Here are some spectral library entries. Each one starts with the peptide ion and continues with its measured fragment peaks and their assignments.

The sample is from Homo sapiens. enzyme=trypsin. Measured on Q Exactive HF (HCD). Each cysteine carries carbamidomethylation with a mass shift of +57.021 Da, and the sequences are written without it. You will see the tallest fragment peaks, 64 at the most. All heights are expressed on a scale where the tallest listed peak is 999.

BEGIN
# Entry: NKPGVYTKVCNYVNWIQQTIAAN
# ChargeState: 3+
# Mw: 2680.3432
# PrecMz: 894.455
184.1084 <325> 185.1287 <174>[int(IA)] 187.0717 <365>[y2-17] 187.1443 <164>[int(TI-28)] 195.0768 <119>
198.1240 <245> 204.0980 <669>[y2] 209.0922 <768> 212.1032 <431>[int(QT-18)] 215.1391 <188>[int(TI)]
225.1351 <181>[b2-18] 226.1186 <999>[b2-17] 230.1134 <171>[int(QT)] 239.1139 <136> 240.0976 <249>
242.1500 <162>[int(IQ)] 243.1453 <719>[b2] 254.1502 <163>[int(PGV)] 257.1245 <350>[y3-18] 273.1349 <126>[int(NW-28)]
275.1349 <386>[y3] 286.1764 <172>[int(TIA)] 301.1295 <240>[int(NW)] 322.1516 <237> 323.1339 <440>
340.1617 <531>[int(QQT-18)] 341.1423 <165> 358.1724 <165>[int(QQT)] 414.2128 <173>[int(NWI)] 417.2131 <114>[int(PGVY)]
438.1445 <130>[int(CNY)] 453.2452 <151> 454.2319 <118> 479.2625 <105>[b5-17] 496.2893 <161>[b5]
646.3570 <115>[int(PGVYTK)] 745.4249 <116> 760.3920 <140>[b7] 762.3882 <241>[b13(2+)] 765.3821 <121>
791.3860 <121> 819.4091 <704>[b14(2+)] 898.4523 <210> 903.9417 <181>[b15-17(2+)] 904.4428 <233>[b15-17(2+) iso1]
912.4498 <791>[b15(2+)] 954.9883 <145> 960.4767 <165>[b16-17(2+)] 968.9911 <599>[b16(2+)] 987.5700 <115>[b9]
1017.4946 <130> 1033.0212 <331>[b17(2+)] 1130.5586 <117>[b10-17] 1138.5699 <192>[b19-18(2+)] 1147.5709 <131>
1182.5594 <117> 1281.6260 <202> 1395.6802 <167> 1523.7657 <139>[b13] 1581.7603 <198>
1694.8514 <189> 1695.8300 <229> 1822.9017 <116> 1823.8878 <142>[b15]
END
Match confidence: 0.99